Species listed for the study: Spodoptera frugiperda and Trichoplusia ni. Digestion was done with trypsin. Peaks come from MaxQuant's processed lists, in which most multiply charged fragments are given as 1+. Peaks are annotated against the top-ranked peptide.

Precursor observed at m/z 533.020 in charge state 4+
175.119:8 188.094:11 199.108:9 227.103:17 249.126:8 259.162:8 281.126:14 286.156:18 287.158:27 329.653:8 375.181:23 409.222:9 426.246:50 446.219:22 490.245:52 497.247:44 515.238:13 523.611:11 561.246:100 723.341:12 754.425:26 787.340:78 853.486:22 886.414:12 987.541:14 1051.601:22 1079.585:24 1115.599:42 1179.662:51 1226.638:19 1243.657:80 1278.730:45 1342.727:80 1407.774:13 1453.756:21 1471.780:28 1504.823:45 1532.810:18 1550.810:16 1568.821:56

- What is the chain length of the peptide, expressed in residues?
  It contains 18 residues.

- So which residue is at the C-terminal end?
  Arginine, symbol R.

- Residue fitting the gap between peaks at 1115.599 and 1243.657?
  The two peaks differ by 128.058; this matches glutamine (Q), residue mass 128.059.

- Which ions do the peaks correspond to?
  175.119: y1
188.094: b3^2+
199.108: int. PE-CO
227.103: int. PE
281.126: b5^2+
329.653: b6^2+
375.181: b3
426.246: y4-CH4SO
446.219: b4
490.245: y4
497.247: b5-CH4SO
523.611: y13^3+
561.246: b5
723.341: b7-CH4SO
787.340: b7
886.414: b8
987.541: y8
1051.601: y9-CH4SO
1115.599: y9
1179.662: y10-CH4SO
1226.638: y10-NH3
1243.657: y10
1278.730: y11-CH4SO
1342.727: y11
1407.774: y12-CH4SO
1453.756: y12-H2O
1471.780: y12
1504.823: y13-CH4SO
1550.810: y13-H2O
1568.821: y13

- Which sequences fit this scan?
  #1 RAM[Oxidation]ADPEVQQILRDPAM[Oxidation]R	99%

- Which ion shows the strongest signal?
  The ion observed at m/z 561.246 is b5. It represents the first 5 residues (RAMAD), charge 1+.